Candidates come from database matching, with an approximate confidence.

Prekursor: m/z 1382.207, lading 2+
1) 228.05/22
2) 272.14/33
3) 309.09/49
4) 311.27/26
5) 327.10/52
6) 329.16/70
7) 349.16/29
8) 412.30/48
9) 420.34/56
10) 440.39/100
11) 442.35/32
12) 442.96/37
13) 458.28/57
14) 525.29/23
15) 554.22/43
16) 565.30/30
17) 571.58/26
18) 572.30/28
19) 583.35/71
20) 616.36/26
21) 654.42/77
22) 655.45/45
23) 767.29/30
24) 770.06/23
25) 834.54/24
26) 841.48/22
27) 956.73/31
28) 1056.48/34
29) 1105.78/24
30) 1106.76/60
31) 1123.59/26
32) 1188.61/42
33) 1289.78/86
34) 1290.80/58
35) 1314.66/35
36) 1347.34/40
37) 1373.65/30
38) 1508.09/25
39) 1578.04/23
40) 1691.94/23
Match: EGSAIINTTSVNADTPSPQLLAYATTK (fairly confident)
Modifications: none
Chemical formula: C119H195N31O44
Bonds covered: 8 of 26
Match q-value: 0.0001
Residues whose order the peaks leave open: E1-I5, I6-T15, P16-S17, P18-L20, T25-K27
What each peak is:
349.16,y3
420.34,y4
583.35,y5
654.42,y6
767.29,y7
1105.78,y10
1289.78,y12
458.28,b5
565.30,y5-H2O
327.10,b4-H2O
1056.48,b11-NH3
1290.80,y12 isotope

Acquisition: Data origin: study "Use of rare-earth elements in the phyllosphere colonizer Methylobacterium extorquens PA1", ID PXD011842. Species sampled: Methylorubrum extorquens PA1. The sample: strain: PA1; material: bacterial cells; setting: in planta (Arabidopsis thaliana phyllosphere). The enzyme used for digestion was trypsin. Acquisition: HCD on Orbitrap Fusion. The fragment scans are low resolution (about ±0.5 m/z).